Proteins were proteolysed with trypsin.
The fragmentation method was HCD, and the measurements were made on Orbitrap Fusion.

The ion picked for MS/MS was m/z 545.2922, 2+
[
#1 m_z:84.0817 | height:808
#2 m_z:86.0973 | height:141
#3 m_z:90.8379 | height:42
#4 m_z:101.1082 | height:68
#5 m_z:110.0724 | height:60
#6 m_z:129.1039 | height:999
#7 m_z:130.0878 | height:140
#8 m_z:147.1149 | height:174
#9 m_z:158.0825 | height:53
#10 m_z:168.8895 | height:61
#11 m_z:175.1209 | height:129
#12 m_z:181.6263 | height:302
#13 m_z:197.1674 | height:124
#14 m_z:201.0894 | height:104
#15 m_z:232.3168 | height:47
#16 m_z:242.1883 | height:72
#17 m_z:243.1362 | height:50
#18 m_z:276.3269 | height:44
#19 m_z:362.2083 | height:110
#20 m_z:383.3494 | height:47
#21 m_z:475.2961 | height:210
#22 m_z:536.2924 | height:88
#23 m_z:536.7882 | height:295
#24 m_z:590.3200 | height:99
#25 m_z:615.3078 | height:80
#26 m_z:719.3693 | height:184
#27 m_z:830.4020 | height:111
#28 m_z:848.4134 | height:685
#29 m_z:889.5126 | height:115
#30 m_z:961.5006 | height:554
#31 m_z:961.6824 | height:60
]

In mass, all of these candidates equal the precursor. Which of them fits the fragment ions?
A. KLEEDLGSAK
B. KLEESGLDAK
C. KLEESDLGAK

A, sequence KLEEDLGSAK. Totals of matched b and y ions: 9 for A, 6 for B and 6 for C.

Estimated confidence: secure, 99%
Ion assignments: 84.0817 = K-NH3 immonium, 86.0973 = L/I immonium, 101.1082 = a1, 129.1039 = y1-H2O, 130.0878 = y1-NH3, 147.1149 = y1, 242.1883 = b2, 243.1362 = internal LE, 362.2083 = y4, 475.2961 = y5, 536.2924 = precursor-H2O^2+, 536.7882 = precursor-NH3^2+, 590.3200 = y6, 615.3078 = b5, 719.3693 = y7, 830.4020 = y8-H2O, 848.4134 = y8, 961.5006 = y9